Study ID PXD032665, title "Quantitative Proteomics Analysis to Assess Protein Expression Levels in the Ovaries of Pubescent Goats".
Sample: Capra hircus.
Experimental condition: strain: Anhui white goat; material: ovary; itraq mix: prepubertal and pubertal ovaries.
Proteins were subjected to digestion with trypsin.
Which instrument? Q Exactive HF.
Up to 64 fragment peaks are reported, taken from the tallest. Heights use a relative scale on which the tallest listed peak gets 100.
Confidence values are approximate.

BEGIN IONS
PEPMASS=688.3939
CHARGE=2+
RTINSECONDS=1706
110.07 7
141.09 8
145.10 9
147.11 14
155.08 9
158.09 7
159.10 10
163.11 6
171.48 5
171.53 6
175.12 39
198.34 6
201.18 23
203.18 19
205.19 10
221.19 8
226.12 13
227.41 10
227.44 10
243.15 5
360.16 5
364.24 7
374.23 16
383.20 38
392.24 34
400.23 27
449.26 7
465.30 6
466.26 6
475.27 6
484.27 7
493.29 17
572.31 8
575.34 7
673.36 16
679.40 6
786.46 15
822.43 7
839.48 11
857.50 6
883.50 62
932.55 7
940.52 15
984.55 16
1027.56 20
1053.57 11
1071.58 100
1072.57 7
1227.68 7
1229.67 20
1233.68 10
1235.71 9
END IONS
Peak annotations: 175.12 y1; 400.23 y4; 572.31 y6; 673.36 y7; 786.46 y8; 883.50 y9; 984.55 y10; 392.24 b1; 493.29 b2; 158.09 y1-NH3; 383.20 y4-NH3; 484.27 y10-NH3 2+; 475.27 b2-H2O; 857.50 b6-H2O; 364.24 a1; 465.30 a2; 679.40 prec-H2O 2+; 155.08 internal PG; 226.12 internal PGA
Putative peptide: (+304.21)-STPLTATPGAR [high, 99%]
Modified residues: an iTRAQ 8-plex tag on the N-terminus | Formula: C52[13C]7H102N17[15N]O19 | Mass error: -3.0 ppm | Intensity explained: 45% | Backbone bonds with an ion: 7 of 10 | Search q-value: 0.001 | Observed mass: 1374.773 Da | Residues whose order the peaks leave open: A6-T7, P8-A10